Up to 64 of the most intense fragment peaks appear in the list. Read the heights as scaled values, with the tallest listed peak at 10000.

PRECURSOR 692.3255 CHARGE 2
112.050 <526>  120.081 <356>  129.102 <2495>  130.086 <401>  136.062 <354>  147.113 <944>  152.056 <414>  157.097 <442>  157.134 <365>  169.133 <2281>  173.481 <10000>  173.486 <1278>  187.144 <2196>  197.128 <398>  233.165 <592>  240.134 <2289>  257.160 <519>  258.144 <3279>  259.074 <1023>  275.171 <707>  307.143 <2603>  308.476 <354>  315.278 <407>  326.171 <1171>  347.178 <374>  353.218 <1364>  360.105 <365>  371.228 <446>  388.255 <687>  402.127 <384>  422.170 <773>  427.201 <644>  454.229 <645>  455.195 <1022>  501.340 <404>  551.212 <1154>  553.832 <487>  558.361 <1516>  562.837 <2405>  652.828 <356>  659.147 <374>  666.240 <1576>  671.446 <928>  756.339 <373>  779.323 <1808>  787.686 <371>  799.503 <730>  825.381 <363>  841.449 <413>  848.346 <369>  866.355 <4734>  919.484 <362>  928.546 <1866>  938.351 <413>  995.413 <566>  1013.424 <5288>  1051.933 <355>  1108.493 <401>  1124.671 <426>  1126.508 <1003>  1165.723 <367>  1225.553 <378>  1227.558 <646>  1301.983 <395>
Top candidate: GVTLFSLDEDC[+57.0215]K
Estimated probability: 0.99
Mods: carbamidomethylation on C11
Molecular formula: C59H94N14O22S
Calculated monoisotopic mass: 1382.6388 Da
Share of listed intensity explained: 46%
From protein: Uncharacterized protein (CHLRE_02g086600v5, A8I8N5)
Order not fixed by the main ion series: G1-V2
Peak labels:
1013.424,y8
866.355,y7
258.144,b3
307.143,y2
129.102,a2
240.134,b3-H2O
779.323,y6
666.240,y5
353.218,b4-H2O
551.212,y4
1126.508,y9
147.113,y1
422.170,y3
1227.558,y10
995.413,y8-H2O
371.228,b4
157.097,b2
1108.493,y9-H2O
130.086,y1-NH3
848.346,y7-H2O
360.105,int(DED)
120.081,imm(F)

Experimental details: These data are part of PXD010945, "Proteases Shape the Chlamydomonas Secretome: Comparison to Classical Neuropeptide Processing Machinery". The sample was obtained from Chlamydomonas reinhardtii. Recorded for this sample: material: soluble secretome of mating gametes; extract: SDS-PAGE gel slice, tryptic digest. The proteins were cleaved with trypsin. Spectra were recorded on Orbitrap Fusion using HCD fragmentation.